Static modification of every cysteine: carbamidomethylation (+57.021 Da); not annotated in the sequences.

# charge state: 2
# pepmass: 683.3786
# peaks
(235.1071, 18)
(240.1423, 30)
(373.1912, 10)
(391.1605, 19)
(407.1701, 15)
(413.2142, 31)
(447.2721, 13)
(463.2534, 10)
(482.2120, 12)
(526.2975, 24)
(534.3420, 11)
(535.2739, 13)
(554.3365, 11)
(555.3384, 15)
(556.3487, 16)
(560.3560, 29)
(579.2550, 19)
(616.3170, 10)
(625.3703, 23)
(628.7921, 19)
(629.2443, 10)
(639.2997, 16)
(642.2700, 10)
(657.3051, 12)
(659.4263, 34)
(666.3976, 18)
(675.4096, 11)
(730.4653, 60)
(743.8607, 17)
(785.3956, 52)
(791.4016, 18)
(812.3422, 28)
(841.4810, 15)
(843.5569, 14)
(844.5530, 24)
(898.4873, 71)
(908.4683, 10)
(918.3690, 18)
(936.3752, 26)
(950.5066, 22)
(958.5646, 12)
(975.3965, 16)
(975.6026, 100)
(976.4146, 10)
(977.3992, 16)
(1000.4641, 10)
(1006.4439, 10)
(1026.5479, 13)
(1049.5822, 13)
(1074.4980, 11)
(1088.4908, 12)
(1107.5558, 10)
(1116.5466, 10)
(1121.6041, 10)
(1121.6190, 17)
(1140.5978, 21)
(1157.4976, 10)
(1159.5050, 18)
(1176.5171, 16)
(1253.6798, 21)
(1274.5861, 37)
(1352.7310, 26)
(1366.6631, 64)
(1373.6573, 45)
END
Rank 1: DFQPVLHLVALN (confidence 0.50); alternatively anything else (confidence 0.50)
Precursor neutral mass: 1364.743 Da
Identified fragments: {"235.1071": "a(2)", "391.1605": "b(3)", "666.3976": "y(6)", "950.5066": "b(8)", "958.5646": "y(9)-NH3", "975.6026": "y(9)", "1049.5822": "b(9)"}

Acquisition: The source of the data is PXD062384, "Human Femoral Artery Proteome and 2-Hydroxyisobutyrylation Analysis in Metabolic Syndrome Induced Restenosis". This sample is of Homo sapiens origin. Cleavage enzyme: trypsin. The experiment used timsTOF Pro as its mass spectrometer. Where isotope peaks gave a fragment's charge, it was converted to its singly charged m/z.